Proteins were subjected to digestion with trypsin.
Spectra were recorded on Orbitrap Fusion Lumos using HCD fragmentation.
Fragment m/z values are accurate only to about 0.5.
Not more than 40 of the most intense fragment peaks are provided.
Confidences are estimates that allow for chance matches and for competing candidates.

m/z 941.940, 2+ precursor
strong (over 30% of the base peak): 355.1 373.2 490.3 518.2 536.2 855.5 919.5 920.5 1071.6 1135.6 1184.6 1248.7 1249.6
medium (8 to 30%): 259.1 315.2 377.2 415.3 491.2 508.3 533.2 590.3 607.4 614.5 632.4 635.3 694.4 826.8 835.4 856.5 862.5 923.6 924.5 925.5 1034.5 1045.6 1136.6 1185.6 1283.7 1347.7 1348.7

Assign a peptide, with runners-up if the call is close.
EENYVITDPQSAEM[Oxidation]IK
Reliability: firm
Other possibilities: none

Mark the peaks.
607.4 = y5 | 694.4 = y6 | 919.5 = y8 | 1034.5 = y9 | 1135.6 = y10 | 1248.7 = y11 | 1347.7 = y12 | 259.1 = b2 | 373.2 = b3 | 635.3 = b5 | 590.3 = y5-NH3 | 355.1 = b3-H2O | 518.2 = b4-H2O | 508.3 = a4 | 536.2 = b4 or y4 | 920.5 = y8 M+1 | 1136.6 = y10 M+1 | 1249.6 = y11 M+1 | 1348.7 = y12 M+1

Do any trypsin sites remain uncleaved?
It has none.

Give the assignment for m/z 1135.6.
m/z 1135.6: y10, the last 10 residues (TDPQSAEMIK), charge 1+.